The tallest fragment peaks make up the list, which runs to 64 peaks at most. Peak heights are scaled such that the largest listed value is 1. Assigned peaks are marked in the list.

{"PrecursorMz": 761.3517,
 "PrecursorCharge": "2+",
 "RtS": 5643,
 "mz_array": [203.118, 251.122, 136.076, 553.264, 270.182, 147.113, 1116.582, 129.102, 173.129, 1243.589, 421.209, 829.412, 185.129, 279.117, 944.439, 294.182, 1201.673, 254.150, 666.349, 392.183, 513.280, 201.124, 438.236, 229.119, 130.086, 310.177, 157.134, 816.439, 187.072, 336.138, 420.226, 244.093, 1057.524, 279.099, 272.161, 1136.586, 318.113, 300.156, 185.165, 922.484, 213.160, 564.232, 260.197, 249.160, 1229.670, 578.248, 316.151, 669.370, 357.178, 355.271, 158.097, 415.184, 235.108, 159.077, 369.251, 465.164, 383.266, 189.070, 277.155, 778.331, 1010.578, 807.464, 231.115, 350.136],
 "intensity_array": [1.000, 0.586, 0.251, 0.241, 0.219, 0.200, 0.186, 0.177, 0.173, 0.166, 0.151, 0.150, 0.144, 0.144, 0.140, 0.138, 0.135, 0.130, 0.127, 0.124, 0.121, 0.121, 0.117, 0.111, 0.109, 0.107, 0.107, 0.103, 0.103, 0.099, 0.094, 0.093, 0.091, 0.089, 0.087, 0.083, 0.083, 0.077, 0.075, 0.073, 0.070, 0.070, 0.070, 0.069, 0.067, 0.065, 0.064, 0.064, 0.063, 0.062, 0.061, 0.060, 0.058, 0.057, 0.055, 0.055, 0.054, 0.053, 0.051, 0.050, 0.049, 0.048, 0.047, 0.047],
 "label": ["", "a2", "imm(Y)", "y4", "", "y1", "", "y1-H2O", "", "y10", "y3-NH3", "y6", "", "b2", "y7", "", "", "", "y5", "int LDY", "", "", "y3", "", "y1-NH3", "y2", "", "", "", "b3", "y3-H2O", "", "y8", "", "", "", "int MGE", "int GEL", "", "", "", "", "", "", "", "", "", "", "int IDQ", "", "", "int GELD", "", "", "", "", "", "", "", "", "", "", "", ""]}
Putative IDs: {"FMGELDYIDQYK": "very high"}
Share of listed intensity explained: 42%; Cleavages seen: 10 of 11; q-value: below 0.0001; Organism: Fusobacterium nucleatum; Residues the ladder does not order: F1-M2

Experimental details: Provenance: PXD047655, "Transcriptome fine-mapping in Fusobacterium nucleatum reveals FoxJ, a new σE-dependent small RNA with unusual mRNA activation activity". The sample was prepared from Fusobacterium nucleatum subsp. nucleatum ATCC 23726. Cleaved with trypsin. Instrument: Orbitrap Fusion, HCD.